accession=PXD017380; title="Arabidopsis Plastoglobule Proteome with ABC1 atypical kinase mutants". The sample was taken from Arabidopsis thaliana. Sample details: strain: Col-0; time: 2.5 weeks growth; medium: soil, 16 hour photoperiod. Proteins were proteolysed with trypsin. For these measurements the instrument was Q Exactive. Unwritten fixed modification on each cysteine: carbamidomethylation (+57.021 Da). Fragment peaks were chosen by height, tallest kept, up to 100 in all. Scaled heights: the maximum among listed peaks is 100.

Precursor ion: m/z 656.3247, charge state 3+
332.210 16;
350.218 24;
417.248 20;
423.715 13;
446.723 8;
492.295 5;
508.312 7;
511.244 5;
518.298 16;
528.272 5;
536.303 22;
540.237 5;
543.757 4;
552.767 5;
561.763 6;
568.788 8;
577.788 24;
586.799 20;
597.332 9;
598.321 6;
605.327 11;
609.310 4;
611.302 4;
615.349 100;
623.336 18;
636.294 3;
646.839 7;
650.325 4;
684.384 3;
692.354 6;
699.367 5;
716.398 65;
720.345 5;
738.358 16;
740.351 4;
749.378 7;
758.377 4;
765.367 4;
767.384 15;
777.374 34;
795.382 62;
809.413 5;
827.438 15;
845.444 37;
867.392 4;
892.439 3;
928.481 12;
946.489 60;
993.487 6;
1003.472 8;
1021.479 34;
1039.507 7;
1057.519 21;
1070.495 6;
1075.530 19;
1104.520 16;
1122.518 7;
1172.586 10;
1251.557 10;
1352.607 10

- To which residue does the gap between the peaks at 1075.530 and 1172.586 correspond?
  Between the peaks lies a gap of 97.056, matching proline (P), for which the residue mass is 97.053.

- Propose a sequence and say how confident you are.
  1. HVLWSN[Deamidated]GPETETPTVGNK | almost certain, 99%

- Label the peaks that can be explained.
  {"y4": 417.248, "y5": 518.298, "y6": 615.349, "y7": 716.398, "y8": 845.444, "y9": 946.489, "y10": 1075.530, "y11": 1172.586, "y11^2+": 586.799, "b3": 350.218, "b4": 536.303, "b5": 623.336, "b6": 738.358, "b7": 795.382, "b8": 892.439, "b8^2+": 446.723, "b9": 1021.479, "b9^2+": 511.244, "b10": 1122.518, "b10^2+": 561.763, "b11": 1251.557, "b12": 1352.607, "y6-H2O": 597.332, "y6-NH3": 598.321, "y7-NH3": 699.367, "y8-H2O": 827.438, "y9-H2O": 928.481, "y10-H2O": 1057.519, "y11-H2O^2+": 577.788, "b3-H2O": 332.210, "b5-H2O": 605.327, "b6-H2O": 720.345, "b7-H2O": 777.374, "b9-H2O": 1003.472, "b10-H2O": 1104.520, "b10-H2O^2+": 552.767, "a7": 767.384, "a9": 993.487, "p-H2O^3+": 650.325}

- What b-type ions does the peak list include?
  b3, b4, b5, b6, b7, b8, b9, b10, b11 and b12.

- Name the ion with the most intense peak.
  The ion y6 gives the peak at m/z 615.349; it corresponds to the last 6 residues (PTVGNK), charge 1+.

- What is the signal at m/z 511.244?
  The peak at m/z 511.244 belongs to b9^2+, i.e. the first 9 residues (HVLWSNGPE), charge 2+.

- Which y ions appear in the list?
  y4, y5, y6, y7, y8, y9, y10 and y11.